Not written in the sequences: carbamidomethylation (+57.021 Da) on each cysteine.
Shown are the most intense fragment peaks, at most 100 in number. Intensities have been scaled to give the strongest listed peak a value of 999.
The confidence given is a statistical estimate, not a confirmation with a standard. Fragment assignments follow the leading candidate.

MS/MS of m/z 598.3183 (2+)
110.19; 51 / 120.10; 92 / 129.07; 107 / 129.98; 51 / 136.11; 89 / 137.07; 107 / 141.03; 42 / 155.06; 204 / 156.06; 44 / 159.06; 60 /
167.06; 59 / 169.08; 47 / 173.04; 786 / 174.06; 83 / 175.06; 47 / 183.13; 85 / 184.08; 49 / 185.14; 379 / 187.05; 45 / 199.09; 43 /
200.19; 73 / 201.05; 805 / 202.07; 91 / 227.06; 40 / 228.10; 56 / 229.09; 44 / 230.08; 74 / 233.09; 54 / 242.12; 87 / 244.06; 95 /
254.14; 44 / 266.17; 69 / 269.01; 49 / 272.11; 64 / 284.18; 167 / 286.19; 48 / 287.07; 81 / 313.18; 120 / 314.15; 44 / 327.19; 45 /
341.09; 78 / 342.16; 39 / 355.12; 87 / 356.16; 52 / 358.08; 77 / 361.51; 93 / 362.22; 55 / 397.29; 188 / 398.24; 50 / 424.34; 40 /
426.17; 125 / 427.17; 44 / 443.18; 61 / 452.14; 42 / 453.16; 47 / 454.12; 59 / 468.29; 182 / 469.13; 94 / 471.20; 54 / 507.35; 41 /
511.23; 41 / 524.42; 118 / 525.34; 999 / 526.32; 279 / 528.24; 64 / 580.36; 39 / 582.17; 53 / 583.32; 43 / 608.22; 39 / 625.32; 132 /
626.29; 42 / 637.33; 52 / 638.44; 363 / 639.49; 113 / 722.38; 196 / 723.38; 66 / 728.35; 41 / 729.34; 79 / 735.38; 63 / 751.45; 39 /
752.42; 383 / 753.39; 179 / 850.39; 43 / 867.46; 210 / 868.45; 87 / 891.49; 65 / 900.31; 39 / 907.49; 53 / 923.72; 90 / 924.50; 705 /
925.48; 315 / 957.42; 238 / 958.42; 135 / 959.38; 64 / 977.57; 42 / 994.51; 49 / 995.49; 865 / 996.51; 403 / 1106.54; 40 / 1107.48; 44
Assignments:
185.14 → y1
284.18 → y2
397.29 → y3
468.29 → y4
525.34 → y5
638.44 → y6
752.42 → y7
867.46 → y8
924.50 → y9
995.49 → y10
201.05 → b2
272.11 → b3
728.35 → b8
167.06 → y1-H2O
266.17 → y2-H2O
507.35 → y5-H2O
735.38 → y7-NH3
907.49 → y9-NH3
977.57 → y10-H2O
1106.54 → y11-H2O
183.13 → b2-H2O
254.14 → b3-H2O
426.17 → b5-H2O
994.51 → b11-NH3
173.04 → a2
244.06 → a3
398.24 → y3 M+1
526.32 → y5 M+1
639.49 → y6 M+1
753.39 → y7 M+1
868.45 → y8 M+1
925.48 → y9 M+1
996.51 → y10 M+1
Best hit: AEAGDNLGALVR[+10.0083]
ID confidence: firm
Close rivals: n/a
PTMs: a heavy SILAC label on R12
Monoisotopic mass: 1194.6232 Da
Precursor error: -1.0 ppm
Explained intensity: 64%
Neutral mass: 1194.622 Da

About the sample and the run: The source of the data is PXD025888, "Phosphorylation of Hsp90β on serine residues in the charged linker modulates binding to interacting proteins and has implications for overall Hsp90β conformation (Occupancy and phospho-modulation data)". Sample from Homo sapiens. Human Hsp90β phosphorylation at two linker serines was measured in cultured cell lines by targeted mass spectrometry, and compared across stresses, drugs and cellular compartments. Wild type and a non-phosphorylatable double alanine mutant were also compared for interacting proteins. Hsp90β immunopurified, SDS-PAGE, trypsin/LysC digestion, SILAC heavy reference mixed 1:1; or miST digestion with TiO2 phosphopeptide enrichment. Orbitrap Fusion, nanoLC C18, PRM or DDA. Mass spectrometer used: Orbitrap Fusion. Expect fragment mass errors of up to 0.5 m/z.